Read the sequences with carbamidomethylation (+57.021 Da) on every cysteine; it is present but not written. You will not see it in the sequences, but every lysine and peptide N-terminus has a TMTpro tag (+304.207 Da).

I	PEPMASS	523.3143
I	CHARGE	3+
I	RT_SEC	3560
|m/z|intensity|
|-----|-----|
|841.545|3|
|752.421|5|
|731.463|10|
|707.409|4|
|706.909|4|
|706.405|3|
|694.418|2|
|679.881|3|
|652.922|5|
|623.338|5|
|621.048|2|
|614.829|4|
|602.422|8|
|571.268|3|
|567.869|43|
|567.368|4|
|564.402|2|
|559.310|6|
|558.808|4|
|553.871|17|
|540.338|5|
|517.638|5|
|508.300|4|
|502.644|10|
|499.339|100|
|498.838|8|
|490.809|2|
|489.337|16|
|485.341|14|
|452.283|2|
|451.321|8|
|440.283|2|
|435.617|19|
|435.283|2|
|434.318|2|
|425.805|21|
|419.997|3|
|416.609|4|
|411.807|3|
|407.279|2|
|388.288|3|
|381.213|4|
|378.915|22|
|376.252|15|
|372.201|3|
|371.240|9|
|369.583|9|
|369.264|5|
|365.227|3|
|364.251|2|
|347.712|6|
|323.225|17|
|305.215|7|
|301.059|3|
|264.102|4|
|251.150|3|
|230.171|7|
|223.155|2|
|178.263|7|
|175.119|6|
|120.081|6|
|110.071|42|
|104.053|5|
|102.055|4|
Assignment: KLFHLGMN
Probability correct: 90%
Chemical formula: C60[13C]14H120N14[15N]4O16S
Precursor error: +0.6 ppm
Share of listed intensity explained: 45%
Bond coverage: 5 of 7
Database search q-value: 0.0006
Protein: Sulfide:quinone oxidoreductase, mitochondrial (Sqor, Q9R112)
Protein positions: 443-450
Species: Mus musculus
Stretches of unproven order: L5-G6, M7-N8
Peak labels: imm(M) at 104.05 | imm(H) at 110.07 | imm(F) at 120.08 | int HL-CO at 223.16 | int HL at 251.15 | y2 at 264.10 | intact tag at 305.22 | b1++ at 369.26 | b2++ at 425.81 | b3++ at 499.34 | p-NH3+++ at 517.64 | b4++ at 567.87 | y5 at 571.27 | b6++ at 652.92

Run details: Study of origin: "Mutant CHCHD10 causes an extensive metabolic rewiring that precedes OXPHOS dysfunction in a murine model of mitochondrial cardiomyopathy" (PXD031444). The sample was taken from Mus musculus. Sample conditions: material: heart. The peptides result from digestion with trypsin. Mass spectrometer Orbitrap Fusion Lumos, fragmentation HCD.